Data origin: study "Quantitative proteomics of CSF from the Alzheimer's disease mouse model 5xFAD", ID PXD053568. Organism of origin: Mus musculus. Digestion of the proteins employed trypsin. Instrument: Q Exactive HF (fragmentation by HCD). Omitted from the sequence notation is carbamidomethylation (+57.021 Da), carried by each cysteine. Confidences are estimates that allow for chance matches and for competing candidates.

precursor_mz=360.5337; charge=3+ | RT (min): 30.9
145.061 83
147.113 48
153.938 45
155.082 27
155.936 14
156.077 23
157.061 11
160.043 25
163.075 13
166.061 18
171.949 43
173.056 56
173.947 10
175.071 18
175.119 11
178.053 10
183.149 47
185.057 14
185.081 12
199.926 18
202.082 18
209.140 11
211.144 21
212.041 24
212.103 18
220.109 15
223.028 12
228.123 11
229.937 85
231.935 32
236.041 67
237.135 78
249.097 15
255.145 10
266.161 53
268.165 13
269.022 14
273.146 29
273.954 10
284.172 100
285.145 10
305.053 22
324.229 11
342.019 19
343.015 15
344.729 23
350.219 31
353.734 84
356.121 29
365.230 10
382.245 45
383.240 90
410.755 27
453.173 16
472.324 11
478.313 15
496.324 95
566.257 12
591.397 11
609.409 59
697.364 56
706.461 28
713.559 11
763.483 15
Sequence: GDSGGPLIVHK
Match probability: 99%
Chemical formula: C47H78N14O15 | Calculated mass: 1078.5771 Da | Error: +2.0 ppm | Intensity explained: 59% | Cleavages seen: 9 of 10 | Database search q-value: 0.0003 | Observed mass: 1078.579 Da | Order not fixed by the main ion series: G1-D2
Identified fragments: 145.061: a2, 147.113: y1, 155.082: internal GP, 173.056: b2, 183.149: internal PL-28, 202.082: internal SGG, 209.140: internal VH-28, 211.144: internal PL, 212.103: internal GGP, 237.135: internal VH, 266.161: y2-18, 268.165: internal GPL, 284.172: y2, 324.229: internal PLI, 350.219: internal IVH, 353.734: y6(2+), 356.121: b5-18, 365.230: y3-18, 382.245: y7(2+), 383.240: y3, 410.755: y8(2+), 453.173: b6-18, 478.313: y4-18, 496.324: y4, 566.257: b7-18, 609.409: y5, 706.461: y6, 763.483: y7